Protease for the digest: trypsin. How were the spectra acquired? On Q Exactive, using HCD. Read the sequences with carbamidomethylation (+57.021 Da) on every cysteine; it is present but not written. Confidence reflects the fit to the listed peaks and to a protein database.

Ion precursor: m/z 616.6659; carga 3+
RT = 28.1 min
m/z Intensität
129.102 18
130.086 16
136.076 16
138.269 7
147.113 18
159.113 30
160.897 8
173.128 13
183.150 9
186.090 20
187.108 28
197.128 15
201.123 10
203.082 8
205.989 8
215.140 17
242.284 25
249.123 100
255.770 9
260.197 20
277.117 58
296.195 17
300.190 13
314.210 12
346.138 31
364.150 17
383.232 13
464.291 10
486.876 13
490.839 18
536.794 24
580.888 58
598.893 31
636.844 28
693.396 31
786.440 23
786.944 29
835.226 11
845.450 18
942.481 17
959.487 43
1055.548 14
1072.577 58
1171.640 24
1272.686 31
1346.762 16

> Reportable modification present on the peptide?
No, nothing to report.

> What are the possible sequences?
FESVLTVLNNGREELK
Conf.: 0.99

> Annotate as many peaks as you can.
129.102: y1-H2O
130.086: y1-NH3
147.113: y1
159.113: internal SV-CO
173.128: internal TV-CO
187.108: internal SV
197.128: internal LT-H2O
201.123: internal TV
215.140: internal LT
249.123: a2
260.197: y2
277.117: b2
296.195: internal VLT-H2O
300.190: internal SVL
314.210: internal VLT
346.138: b3-H2O
364.150: b3
536.794: y9++
636.844: y11++
693.396: y12++
786.440: y14++
786.944: y14++ isotope
845.450: y7
942.481: y8-NH3
959.487: y8
1055.548: y9-NH3
1072.577: y9
1171.640: y10
1272.686: y11

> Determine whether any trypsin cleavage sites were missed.
No cut occurred after R12, so the count is 1.

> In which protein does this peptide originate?
COBRA-like protein 9 (COBL9, Q9FJ13, Arabidopsis thaliana), residues 72 to 87.

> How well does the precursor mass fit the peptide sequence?
By calculation the m/z is 616.6669, which means an error of -1.6 ppm.